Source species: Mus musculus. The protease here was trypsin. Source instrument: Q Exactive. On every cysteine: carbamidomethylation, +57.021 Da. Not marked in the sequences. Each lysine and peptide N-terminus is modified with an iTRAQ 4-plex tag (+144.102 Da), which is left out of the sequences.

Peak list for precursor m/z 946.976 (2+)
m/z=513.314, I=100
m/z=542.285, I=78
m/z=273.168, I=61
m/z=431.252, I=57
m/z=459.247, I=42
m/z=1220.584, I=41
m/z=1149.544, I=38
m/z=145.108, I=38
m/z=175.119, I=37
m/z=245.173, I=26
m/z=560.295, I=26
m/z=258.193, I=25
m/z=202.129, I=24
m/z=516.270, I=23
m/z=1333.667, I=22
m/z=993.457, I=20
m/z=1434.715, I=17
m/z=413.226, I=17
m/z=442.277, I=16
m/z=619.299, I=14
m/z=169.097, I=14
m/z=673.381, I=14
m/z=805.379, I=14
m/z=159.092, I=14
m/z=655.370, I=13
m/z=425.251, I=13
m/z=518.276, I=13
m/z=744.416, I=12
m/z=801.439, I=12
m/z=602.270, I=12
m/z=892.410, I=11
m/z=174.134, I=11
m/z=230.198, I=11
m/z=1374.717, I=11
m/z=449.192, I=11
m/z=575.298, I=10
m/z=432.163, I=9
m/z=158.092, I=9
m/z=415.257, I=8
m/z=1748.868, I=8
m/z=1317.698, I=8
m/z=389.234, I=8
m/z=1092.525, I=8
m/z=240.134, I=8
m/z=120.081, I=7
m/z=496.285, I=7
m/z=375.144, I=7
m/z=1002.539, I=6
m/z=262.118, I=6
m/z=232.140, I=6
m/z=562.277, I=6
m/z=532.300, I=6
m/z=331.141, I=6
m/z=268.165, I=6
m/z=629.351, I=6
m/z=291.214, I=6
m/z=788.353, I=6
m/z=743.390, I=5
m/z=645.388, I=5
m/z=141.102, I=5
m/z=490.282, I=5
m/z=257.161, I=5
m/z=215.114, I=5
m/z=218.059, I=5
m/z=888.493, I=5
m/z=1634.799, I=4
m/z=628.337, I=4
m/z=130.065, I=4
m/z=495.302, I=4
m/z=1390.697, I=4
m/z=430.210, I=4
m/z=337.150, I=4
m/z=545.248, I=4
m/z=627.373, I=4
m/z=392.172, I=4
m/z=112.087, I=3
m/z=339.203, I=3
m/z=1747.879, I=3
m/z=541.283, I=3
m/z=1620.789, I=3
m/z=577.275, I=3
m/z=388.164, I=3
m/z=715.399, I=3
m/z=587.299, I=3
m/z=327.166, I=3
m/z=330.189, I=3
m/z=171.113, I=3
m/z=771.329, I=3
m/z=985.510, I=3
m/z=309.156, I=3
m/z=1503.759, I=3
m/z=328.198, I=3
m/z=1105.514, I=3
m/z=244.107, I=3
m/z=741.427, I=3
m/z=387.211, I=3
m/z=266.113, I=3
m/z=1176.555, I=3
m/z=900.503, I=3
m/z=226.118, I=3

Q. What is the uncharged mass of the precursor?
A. The value is 1891.937 Da, the product of (m/z − 1.00728) and 2.

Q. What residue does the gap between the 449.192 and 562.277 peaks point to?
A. Spacing 113.085 -> leucine or isoleucine (L/I), residue mass 113.084.

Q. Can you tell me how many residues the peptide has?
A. 17 residues.

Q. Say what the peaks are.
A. immonium R-NH3 (112.087) | cleaved tag (145.108) | y1-NH3 (158.092) | immonium W (159.092) | int. GL (171.113) | a1 (174.134) | y1 (175.119) | b1 (202.129) | y2-NH3 (215.114) | int. GC (218.059) | y2 (232.140) | int. WG (244.107) | a2 (245.173) | b2 (273.168) | int. SWG (331.141) | y3-NH3 (375.144) | int. GLGC (388.164) | y3 (392.172) | a3 (431.252) | y4-NH3 (432.163) | y4 (449.192) | b3 (459.247) | a4 (532.300) | b4-H2O (542.285) | y5-NH3 (545.248) | b4 (560.295) | y5 (562.277) | y6-NH3 (602.270) | y6 (619.299) | a5 (645.388) | b5-H2O (655.370) | b5 (673.381) | b6 (744.416) | y7-NH3 (788.353) | b7 (801.439) | y7 (805.379) | y8 (892.410) | b8 (900.503) | y9 (993.457) | y10 (1092.525) | y11 (1149.544) | y12 (1220.584) | y13 (1333.667) | y14 (1434.715) | y15 (1620.789)

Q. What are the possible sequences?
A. GAWTLAGVTSWGLGCGR
Match confidence: confident, 99%

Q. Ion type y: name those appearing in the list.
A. y1, y2, y3, y4, y5, y6, y7, y8, y9, y10, y11, y12, y13, y14 and y15.

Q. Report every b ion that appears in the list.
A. b1, b2, b3, b4, b5, b6, b7 and b8.

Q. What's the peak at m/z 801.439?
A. m/z 801.439 corresponds to b7, i.e. the first 7 residues (GAWTLAG), charge 1+.